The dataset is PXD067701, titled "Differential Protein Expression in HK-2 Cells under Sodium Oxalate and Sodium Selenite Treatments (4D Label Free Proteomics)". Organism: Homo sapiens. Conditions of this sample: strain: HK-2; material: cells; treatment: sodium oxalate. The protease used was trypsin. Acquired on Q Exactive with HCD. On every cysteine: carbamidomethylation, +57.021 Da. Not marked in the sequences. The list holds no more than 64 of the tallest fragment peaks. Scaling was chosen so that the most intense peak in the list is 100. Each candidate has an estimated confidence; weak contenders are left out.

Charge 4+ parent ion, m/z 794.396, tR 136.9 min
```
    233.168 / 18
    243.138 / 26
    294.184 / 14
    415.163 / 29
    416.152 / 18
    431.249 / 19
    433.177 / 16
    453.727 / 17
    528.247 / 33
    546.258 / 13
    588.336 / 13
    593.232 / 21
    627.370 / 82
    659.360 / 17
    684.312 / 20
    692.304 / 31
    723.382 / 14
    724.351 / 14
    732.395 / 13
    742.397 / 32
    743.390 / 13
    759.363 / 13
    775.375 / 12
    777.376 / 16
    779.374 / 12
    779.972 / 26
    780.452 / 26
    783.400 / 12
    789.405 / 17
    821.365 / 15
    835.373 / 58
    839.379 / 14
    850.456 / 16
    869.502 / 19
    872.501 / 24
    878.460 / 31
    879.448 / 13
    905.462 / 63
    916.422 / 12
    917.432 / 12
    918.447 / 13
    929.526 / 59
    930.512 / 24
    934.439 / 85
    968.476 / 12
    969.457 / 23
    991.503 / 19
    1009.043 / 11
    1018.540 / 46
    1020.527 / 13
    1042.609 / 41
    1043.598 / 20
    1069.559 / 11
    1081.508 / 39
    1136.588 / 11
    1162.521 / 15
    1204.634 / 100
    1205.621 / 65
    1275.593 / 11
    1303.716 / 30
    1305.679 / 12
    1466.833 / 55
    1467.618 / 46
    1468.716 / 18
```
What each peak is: 294.184 -> y2 +FK; 431.249 -> y3 +H; 627.370 -> y5 +PV; 742.397 -> y6 +D; 905.462 -> y7 +Y; 1018.540 -> y8 +I; 1204.634 -> y9 +W; 1303.716 -> y10 +V; 243.138 -> b2 +LE; 835.373 -> b7; 934.439 -> b8 +V; 1081.508 -> b9 +F; 916.422 -> b8-18; 692.304 -> internal PHDDQV; 917.432 -> b8-18 M+1
Rank 1: LEPHDDQVFLDGNEVYVWIYDPVHFK [0.90]
Modified residues: none | Calculated mass: 3173.5135 Da | Explained intensity: 39% | Bond coverage: 12 of 25 | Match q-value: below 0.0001 | Protein's organism: Homo sapiens | Stretches of unproven order: L1-E2, P3-Q7, L10-Y16, P22-V23, F25-K26